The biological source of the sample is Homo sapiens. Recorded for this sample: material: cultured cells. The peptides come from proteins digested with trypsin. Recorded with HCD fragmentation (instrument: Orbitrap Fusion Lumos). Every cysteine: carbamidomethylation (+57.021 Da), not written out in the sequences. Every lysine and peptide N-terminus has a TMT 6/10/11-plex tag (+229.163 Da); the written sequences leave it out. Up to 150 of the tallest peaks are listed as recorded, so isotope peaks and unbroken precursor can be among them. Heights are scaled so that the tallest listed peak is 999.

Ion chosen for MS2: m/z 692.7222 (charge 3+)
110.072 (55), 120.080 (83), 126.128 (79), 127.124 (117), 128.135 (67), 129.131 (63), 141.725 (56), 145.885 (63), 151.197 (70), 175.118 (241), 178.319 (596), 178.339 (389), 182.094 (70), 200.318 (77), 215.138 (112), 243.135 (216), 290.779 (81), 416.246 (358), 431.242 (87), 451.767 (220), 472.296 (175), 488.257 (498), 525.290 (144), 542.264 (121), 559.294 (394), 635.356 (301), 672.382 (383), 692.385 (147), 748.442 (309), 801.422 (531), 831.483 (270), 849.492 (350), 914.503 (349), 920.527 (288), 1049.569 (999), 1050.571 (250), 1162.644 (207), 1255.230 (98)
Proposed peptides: {"LEYLTAEILELAGNAAR": "99%"}
Modifications: only the fixed ones | Formula: C90[13C]4H155N22[15N]O29 | Mass error: -0.9 ppm | Matched intensity: 71% | Observed mass: 2075.145 Da | Termini: one end was not made by the enzyme | Order taken from the database: L1-E2, G13-A16
Ions assigned:
175.118  y1
488.257  y5
559.294  y6
672.382  y7
801.422  y8
914.503  y9
472.296  b2
635.356  b3
748.442  b4
849.492  b5
920.527  b6
1049.569  b7
1162.644  b8
542.264  y6-NH3
831.483  b5-H2O
215.138  int. LT
243.135  int. EI
126.128  tag reporter
127.124  tag reporter
128.135  tag reporter
129.131  tag reporter
1050.571  b7 isotope